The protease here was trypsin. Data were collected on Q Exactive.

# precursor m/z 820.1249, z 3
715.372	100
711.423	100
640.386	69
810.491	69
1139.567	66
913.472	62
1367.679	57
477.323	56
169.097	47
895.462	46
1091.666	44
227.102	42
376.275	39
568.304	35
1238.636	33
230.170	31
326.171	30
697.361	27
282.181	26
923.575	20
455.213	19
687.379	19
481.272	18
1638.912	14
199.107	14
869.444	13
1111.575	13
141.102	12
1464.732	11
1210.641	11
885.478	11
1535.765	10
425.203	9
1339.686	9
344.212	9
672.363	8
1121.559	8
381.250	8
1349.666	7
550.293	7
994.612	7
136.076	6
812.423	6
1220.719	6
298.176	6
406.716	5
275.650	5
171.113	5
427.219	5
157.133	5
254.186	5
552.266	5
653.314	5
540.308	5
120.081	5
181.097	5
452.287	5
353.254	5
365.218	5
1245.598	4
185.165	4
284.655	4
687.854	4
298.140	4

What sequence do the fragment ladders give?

At charge 3+, a precursor m/z of 820.1249 gives a neutral mass of 2457.353 Da.

In the y series, reading runs from the C-terminus and begins at water plus a proton (19.018):
y1 376.275: +357.257 = K(+229.16)
y2 477.323: +101.048 = T
y3 640.386: +163.063 = Y
y4 711.423: +71.037 = A
y5 810.491: +99.068 = V
y6 923.575: +113.084 = L/I
y7 994.612: +71.037 = A
y8 1091.666: +97.054 = P
y9 1220.719: +129.053 = E
Intact peptide (MH+) less the final y ion: 1237.64 = an unassigned stretch

b ladder as read from the N-terminus, with a proton (1.007) as the base:
b1 344.212: +343.205 = N with the terminal +229.16
b2 481.272: +137.060 = H
b3 568.304: +87.032 = S
b4 715.372: +147.068 = F
b5 812.423: +97.051 = P
b6 913.472: +101.049 = T
b8 1139.567: +226.095 = a mass that would fit E + P
b9 1238.636: +99.069 = V
b10 1367.679: +129.043 = E
b11 1464.732: +97.053 = P
b12 1535.765: +71.033 = A

Together the steps give [TMT6plex]-NHSFPT<gap 226.095>VEPALVAYTK[TMT6plex], with each open stretch written as its mass. L = Leu or Ile.

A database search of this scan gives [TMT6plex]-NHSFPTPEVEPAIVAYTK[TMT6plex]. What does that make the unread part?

PE weighs 226.095, for the gap of 226.095.
The peptide's calculated mass is 2457.331 Da.

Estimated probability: 0.90
Marked peaks:
715.37  b_4
711.42  y_4
640.39  y_3
810.49  y_5
1139.57  b_8
913.47  b_6
1367.68  b_10
477.32  y_2
169.10  internal PA
895.46  b_6-18
1091.67  y_8
227.10  internal PE
376.28  y_1
568.30  b_3
1238.64  b_9
230.17  intact tag
326.17  internal PEV
697.36  b_4-18
282.18  internal PAI
923.58  y_6
455.21  internal PEVE
687.38  a_4
481.27  b_2
199.11  internal PT
1111.58  a_8
141.10  internal PA-28
1464.73  b_11
1210.64  a_9
885.48  a_6
1535.77  b_12
425.20  internal PTPE
1339.69  a_10
344.21  b_1
1121.56  b_8-18
381.25  internal PAIV
1349.67  b_10-18
550.29  b_3-18
994.61  y_7
136.08  Imm-Y
812.42  b_5
1220.72  y_9
406.72  b_5^2+
275.65  b_3-18^2+
171.11  internal VA
427.22  internal TPEV
552.27  internal PEVEP
653.31  internal PTPEVE
540.31  a_3
120.08  Imm-F
181.10  internal PT-18
452.29  internal PAIVA
284.66  b_3^2+
298.14  internal EPA